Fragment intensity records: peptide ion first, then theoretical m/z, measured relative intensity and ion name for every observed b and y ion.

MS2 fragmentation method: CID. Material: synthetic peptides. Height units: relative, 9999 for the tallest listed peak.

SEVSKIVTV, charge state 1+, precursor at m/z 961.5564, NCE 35
316.150 : 284 (b3)
318.202 : 6 (y3)
403.182 : 689 (b4)
431.286 : 16 (y4)
531.277 : 1782 (b5)
559.381 : 320 (y5)
644.361 : 6367 (b6)
646.413 : 638 (y6)
743.430 : 9999 (b7)
745.482 : 674 (y7)
844.477 : 5117 (b8)
874.524 : 12 (y8)

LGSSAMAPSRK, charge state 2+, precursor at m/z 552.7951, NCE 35
171.113 : 246 (b2)
258.145 : 612 (b3)
303.214 : 378 (y2)
345.177 : 416 (b4)
345.192 : 416 (y6^2)
390.246 : 356 (y3)
416.214 : 926 (b5)
424.226 : 1405 (y8^2)
467.742 : 3149 (y9^2)
487.299 : 9999 (y4)
496.253 : 2541 (y10^2)
547.254 : 208 (b6)
558.336 : 2425 (y5)
618.292 : 883 (b7)
689.376 : 6645 (y6)
715.344 : 160 (b8)
760.413 : 2324 (y7)
802.376 : 875 (b9)
847.445 : 527 (y8)
934.477 : 576 (y9)
958.477 : 767 (b10)
991.499 : 227 (y10)

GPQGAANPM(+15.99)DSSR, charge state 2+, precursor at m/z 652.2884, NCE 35
262.151 : 177 (y2)
283.140 : 536 (b3)
340.162 : 352 (b4)
349.183 : 1625 (y3)
411.199 : 1283 (b5)
447.193 : 319 (y8^2)
464.210 : 1084 (y4)
482.236 : 2278 (b6)
511.222 : 28 (y10^2)
575.251 : 1321 (y11^2)
596.279 : 1636 (b7)
611.245 : 504 (y5)
623.778 : 512 (y12^2)
693.331 : 111 (b8)
708.298 : 9999 (y6)
822.341 : 6830 (y7)
840.367 : 335 (b9)
893.378 : 6318 (y8)
955.394 : 1369 (b10)
964.415 : 1506 (y9)
1021.437 : 4550 (y10)
1042.426 : 138 (b11)
1129.458 : 156 (b12)
1149.495 : 597 (y11)

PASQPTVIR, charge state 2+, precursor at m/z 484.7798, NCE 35
169.097 : 1593 (b2)
175.119 : 473 (y1)
244.663 : 127 (y4^2)
256.129 : 706 (b3)
288.203 : 403 (y2)
293.190 : 275 (y5^2)
357.219 : 133 (y6^2)
384.188 : 2500 (b4)
387.271 : 213 (y3)
400.735 : 135 (y7^2)
436.253 : 248 (y8^2)
488.319 : 183 (y4)
582.288 : 98 (b6)
585.372 : 9999 (y5)
681.357 : 165 (b7)
713.430 : 1363 (y6)
794.441 : 380 (b8)
800.462 : 6327 (y7)
871.500 : 1166 (y8)

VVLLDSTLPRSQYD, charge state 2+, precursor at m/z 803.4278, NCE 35
297.108 : 263 (y2)
312.228 : 298 (b3)
425.167 : 301 (y3)
425.312 : 301 (b4)
512.199 : 204 (y4)
533.762 : 11 (y9^2)
540.339 : 383 (b5)
547.832 : 24 (b10^2)
591.275 : 61 (y10^2)
591.348 : 61 (b11^2)
627.371 : 157 (b6)
647.817 : 188 (y11^2)
655.377 : 407 (b12^2)
668.300 : 281 (y5)
704.359 : 864 (y12^2)
728.419 : 1203 (b7)
736.909 : 1980 (b13^2)
765.353 : 9999 (y6)
841.503 : 2551 (b8)
878.437 : 1523 (y7)
938.556 : 55 (b9)
979.484 : 634 (y8)
1066.516 : 931 (y9)
1094.657 : 557 (b10)
1181.543 : 1213 (y10)
1181.689 : 1213 (b11)
1294.627 : 358 (y11)
1309.747 : 687 (b12)
1407.711 : 168 (y12)
1472.811 : 4 (b13)
1506.780 : 5 (y13)

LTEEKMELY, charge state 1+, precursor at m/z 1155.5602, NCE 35
344.182 : 25 (b3)
424.208 : 13 (y3)
473.224 : 534 (b4)
555.248 : 26 (y4)
601.319 : 828 (b5)
683.343 : 428 (y5)
732.360 : 1938 (b6)
812.386 : 474 (y6)
861.402 : 3601 (b7)
941.428 : 270 (y7)
974.486 : 9999 (b8)
1042.476 : 52 (y8)

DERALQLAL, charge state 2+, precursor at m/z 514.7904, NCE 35
203.139 : 313 (y2)
245.077 : 144 (b2)
293.153 : 4 (b5^2)
316.223 : 326 (y3)
357.182 : 98 (b6^2)
392.756 : 249 (y7^2)
401.178 : 545 (b3)
413.725 : 1289 (b7^2)
444.282 : 341 (y4)
449.243 : 9999 (b8^2)
472.215 : 126 (b4)
557.366 : 69 (y5)
585.299 : 446 (b5)
628.403 : 610 (y6)
713.358 : 740 (b6)
784.504 : 416 (y7)
826.442 : 1031 (b7)
897.479 : 915 (b8)
913.547 : 6 (y8)

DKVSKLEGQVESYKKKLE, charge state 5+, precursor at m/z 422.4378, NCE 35
148.060 : 231 (y1)
172.102 : 13 (b3^2)
173.116 : 18 (y4^3)
195.123 : 45 (y3^2)
215.815 : 70 (y5^3)
224.474 : 15 (b6^3)
244.129 : 447 (b2)
259.171 : 40 (y4^2)
261.145 : 130 (y2)
267.489 : 97 (b7^3)
270.169 : 47 (y6^3)
279.666 : 125 (b5^2)
286.496 : 117 (b8^3)
299.180 : 818 (y7^3)
323.218 : 251 (y5^2)
329.182 : 477 (b9^3)
336.208 : 1182 (b6^2)
342.194 : 372 (y8^3)
343.198 : 373 (b3)
362.205 : 85 (b10^3)
375.217 : 2088 (y9^3)
389.239 : 260 (y3)
400.729 : 627 (b7^2)
404.750 : 776 (y6^2)
405.219 : 751 (b11^3)
417.903 : 22 (y10^3)
429.240 : 596 (b8^2)
430.230 : 611 (b4)
434.230 : 57 (b12^3)
436.910 : 124 (y11^3)
448.266 : 5390 (y7^2)
488.584 : 120 (b13^3)
493.269 : 3176 (b9^2)
512.787 : 9999 (y8^2)
517.619 : 413 (y13^3)
531.282 : 93 (b14^3)
542.803 : 2318 (b10^2)
558.325 : 460 (b5)
560.317 : 170 (y14^3)
562.322 : 3493 (y9^2)
589.328 : 227 (y15^3)
607.325 : 163 (b11^2)
616.679 : 104 (b16^3)
622.351 : 11 (y16^3)
626.351 : 137 (y10^2)
645.429 : 85 (y5)
650.841 : 20 (b12^2)
654.374 : 50 (b17^3)
654.862 : 50 (y11^2)
671.409 : 87 (b6)
719.383 : 7 (y12^2)
732.372 : 30 (b13^2)
800.451 : 63 (b7)
808.493 : 15 (y6)
839.972 : 7 (y14^2)
857.473 : 34 (b8)
860.467 : 20 (b15^2)
883.488 : 2 (y15^2)
924.515 : 3 (b16^2)
985.531 : 11 (b9)

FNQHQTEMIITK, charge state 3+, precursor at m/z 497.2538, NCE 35
147.113 : 162 (y1)
181.126 : 10 (y3^2)
237.668 : 135 (y4^2)
248.160 : 936 (y2)
262.119 : 2221 (b2)
264.122 : 166 (b4^2)
303.188 : 425 (y5^2)
328.151 : 768 (b5^2)
361.245 : 3093 (y3)
367.709 : 128 (y6^2)
378.675 : 479 (b6^2)
390.177 : 289 (b3)
418.233 : 415 (y7^2)
443.196 : 2191 (b7^2)
474.329 : 3581 (y4)
482.263 : 726 (y8^2)
508.716 : 428 (b8^2)
527.236 : 903 (b4)
550.792 : 2337 (y9^2)
565.258 : 518 (b9^2)
605.369 : 8925 (y5)
614.821 : 2785 (y10^2)
621.800 : 203 (b10^2)
655.295 : 1123 (b5)
671.843 : 9999 (y11^2)
672.324 : 9999 (b11^2)
734.412 : 2162 (y6)
756.342 : 243 (b6)
835.459 : 1169 (y7)
885.385 : 380 (b7)
963.518 : 379 (y8)
1016.425 : 320 (b8)
1100.577 : 83 (y9)
1129.510 : 128 (b9)
1242.594 : 5 (b10)

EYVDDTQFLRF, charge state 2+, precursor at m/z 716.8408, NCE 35
293.113 : 882 (b2)
322.187 : 4377 (y2)
392.182 : 537 (b3)
406.227 : 77 (y6^2)
435.271 : 1802 (y3)
507.209 : 338 (b4)
521.254 : 218 (y8^2)
570.788 : 1359 (y9^2)
582.340 : 4050 (y4)
622.235 : 403 (b5)
634.301 : 9999 (b10^2)
652.320 : 501 (y10^2)
710.398 : 777 (y5)
723.283 : 59 (b6)
811.446 : 1424 (y6)
851.342 : 626 (b7)
926.473 : 1176 (y7)
998.410 : 539 (b8)
1041.500 : 2959 (y8)
1111.494 : 1499 (b9)
1140.568 : 1450 (y9)
1267.595 : 190 (b10)

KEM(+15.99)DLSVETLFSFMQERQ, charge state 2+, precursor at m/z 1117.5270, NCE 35
405.180 : 326 (b3)
432.220 : 727 (y3)
520.207 : 2221 (b4)
525.245 : 636 (b9^2)
560.279 : 1479 (y4)
593.290 : 83 (y9^2)
633.291 : 1230 (b5)
655.321 : 340 (b11^2)
691.319 : 2663 (y5)
708.335 : 297 (y11^2)
720.323 : 692 (b6)
772.371 : 82 (b13^2)
801.385 : 614 (y13^2)
819.392 : 1623 (b7)
838.388 : 3664 (y6)
915.441 : 363 (y15^2)
925.420 : 8319 (y7)
948.434 : 2276 (b8)
966.442 : 1219 (b16^2)
988.958 : 592 (y16^2)
1044.492 : 7431 (b17^2)
1049.482 : 1269 (b9)
1053.479 : 2905 (y17^2)
1072.488 : 9999 (y8)

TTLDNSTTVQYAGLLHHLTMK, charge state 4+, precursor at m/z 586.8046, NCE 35
203.103 : 1715 (b2)
210.453 : 8 (y5^3)
256.139 : 7 (y6^3)
278.153 : 40 (y2)
293.834 : 195 (y7^3)
315.176 : 74 (y5^2)
316.187 : 288 (b3)
331.529 : 85 (y8^3)
350.536 : 71 (y9^3)
374.215 : 71 (y10^3)
379.201 : 125 (y3)
428.569 : 1071 (y11^3)
431.214 : 541 (b4)
440.247 : 283 (y7^2)
492.285 : 159 (y4)
496.789 : 358 (y8^2)
545.257 : 522 (b5)
560.818 : 3379 (y10^2)
571.643 : 6440 (y15^3)
618.311 : 133 (b17^3)
629.344 : 157 (y5)
632.289 : 784 (b6)
638.668 : 192 (y17^3)
642.350 : 9169 (y11^2)
689.688 : 144 (b19^3)
714.705 : 83 (y19^3)
733.336 : 736 (b7)
733.369 : 736 (b20^3)
755.914 : 9999 (y13^2)
766.403 : 299 (y6)
834.384 : 1894 (b8)
858.434 : 893 (b16^2)
879.487 : 176 (y7)
926.963 : 55 (b17^2)
933.452 : 525 (b9)
957.499 : 1037 (y17^2)
983.505 : 23 (b18^2)
992.571 : 4 (y8)
1034.029 : 20 (b19^2)
1049.592 : 35 (y9)
1061.511 : 587 (b10)
1071.554 : 1 (y19^2)
1120.630 : 26 (y10)
1122.078 : 18 (y20^2)
1224.574 : 18 (b11)
1283.693 : 6 (y11)
1352.633 : 3 (b13)
1411.751 : 2 (y12)

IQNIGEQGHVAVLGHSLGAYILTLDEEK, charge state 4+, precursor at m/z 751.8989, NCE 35
242.150 : 1180 (b2)
276.155 : 268 (y2)
356.193 : 641 (b3)
367.682 : 205 (y6^2)
405.198 : 446 (y3)
424.224 : 487 (y7^2)
469.277 : 614 (b4)
489.244 : 341 (b9^2)
518.611 : 181 (b15^3)
520.225 : 2593 (y4)
526.298 : 179 (b5)
530.279 : 191 (y14^3)
538.778 : 108 (b10^2)
547.622 : 411 (b16^3)
562.298 : 261 (y9^2)
585.316 : 217 (b17^3)
597.816 : 105 (y10^2)
620.003 : 254 (y17^3)
623.831 : 285 (b12^2)
633.309 : 2428 (y5)
643.682 : 657 (y18^3)
655.341 : 312 (b6)
676.705 : 659 (y19^3)
680.373 : 364 (b13^2)
682.357 : 1861 (b20^3)
682.869 : 1861 (y12^2)
720.052 : 3444 (b21^3)
734.357 : 7861 (y6)
741.399 : 710 (y21^3)
757.746 : 430 (b22^3)
784.085 : 564 (y22^3)
820.929 : 584 (b16^2)
823.425 : 2932 (y15^2)
827.099 : 243 (y23^3)
829.124 : 1053 (b24^3)
840.421 : 1941 (b8)
847.441 : 4819 (y7)
867.466 : 856 (b25^3)
877.471 : 308 (b17^2)
879.967 : 735 (y16^2)
905.982 : 923 (b18^2)
929.501 : 211 (y17^2)
941.500 : 4304 (b19^2)
960.525 : 1748 (y8)
964.501 : 1937 (y27^3)
965.020 : 1937 (y18^2)
977.480 : 198 (b9)
1014.554 : 995 (y19^2)
1023.032 : 9999 (b20^2)
1079.574 : 6362 (b21^2)
1083.084 : 172 (y20^2)
1111.594 : 442 (y21^2)
1123.588 : 882 (y9)
1147.585 : 25 (b11)
1175.624 : 169 (y22^2)
1186.640 : 253 (b23^2)
1194.625 : 268 (y10)
1243.182 : 197 (b24^2)
1246.654 : 136 (b12)
1251.647 : 712 (y11)
1300.695 : 77 (b25^2)
1364.731 : 240 (y12)
1365.216 : 240 (b26^2)
1416.759 : 13 (b14)
1451.763 : 241 (y13)
1553.818 : 22 (b15)